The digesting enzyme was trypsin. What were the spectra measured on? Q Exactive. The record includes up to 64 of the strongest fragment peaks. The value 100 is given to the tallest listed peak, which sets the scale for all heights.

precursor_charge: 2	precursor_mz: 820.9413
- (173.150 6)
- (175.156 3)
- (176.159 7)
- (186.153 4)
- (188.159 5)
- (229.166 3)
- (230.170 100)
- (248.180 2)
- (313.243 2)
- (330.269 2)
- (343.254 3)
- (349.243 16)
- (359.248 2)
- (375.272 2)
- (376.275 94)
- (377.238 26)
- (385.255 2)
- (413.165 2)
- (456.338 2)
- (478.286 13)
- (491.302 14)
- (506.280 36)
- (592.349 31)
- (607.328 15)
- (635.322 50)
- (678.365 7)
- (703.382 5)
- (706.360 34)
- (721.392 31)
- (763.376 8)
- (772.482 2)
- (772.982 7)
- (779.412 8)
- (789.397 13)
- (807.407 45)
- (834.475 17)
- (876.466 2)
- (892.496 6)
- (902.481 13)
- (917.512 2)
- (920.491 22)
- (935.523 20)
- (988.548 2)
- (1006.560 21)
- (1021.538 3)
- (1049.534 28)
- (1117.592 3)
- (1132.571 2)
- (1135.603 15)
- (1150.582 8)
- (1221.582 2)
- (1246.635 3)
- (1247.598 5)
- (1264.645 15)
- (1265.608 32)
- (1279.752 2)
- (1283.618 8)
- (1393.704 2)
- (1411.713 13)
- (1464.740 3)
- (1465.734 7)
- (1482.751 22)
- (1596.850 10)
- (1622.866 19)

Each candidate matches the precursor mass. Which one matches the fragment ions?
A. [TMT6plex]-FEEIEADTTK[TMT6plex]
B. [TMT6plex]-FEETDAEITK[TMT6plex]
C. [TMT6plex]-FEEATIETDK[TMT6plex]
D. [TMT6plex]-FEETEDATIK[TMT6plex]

Answer: C ([TMT6plex]-FEEATIETDK[TMT6plex]). Counting the matched b and y ions gives 8 for A, 8 for B, 18 for C and 8 for D.

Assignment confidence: confident, 99%
Labelled peaks: 230.170 cleaved tag, 349.243 a1, 359.248 y1-NH3, 376.275 y1, 377.238 b1, 478.286 a2, 491.302 y2, 506.280 b2, 592.349 y3, 607.328 a3, 635.322 b3, 678.365 a4, 703.382 y4-H2O, 706.360 b4, 721.392 y4, 779.412 a5, 789.397 b5-H2O, 807.407 b5, 834.475 y5, 892.496 a6, 902.481 b6-H2O, 917.512 y6-H2O, 920.491 b6, 935.523 y6, 988.548 y7-H2O, 1006.560 y7, 1021.538 a7, 1049.534 b7, 1117.592 y8-H2O, 1132.571 b8-H2O, 1135.603 y8, 1150.582 b8, 1246.635 y9-H2O, 1247.598 b9-H2O, 1264.645 y9, 1265.608 b9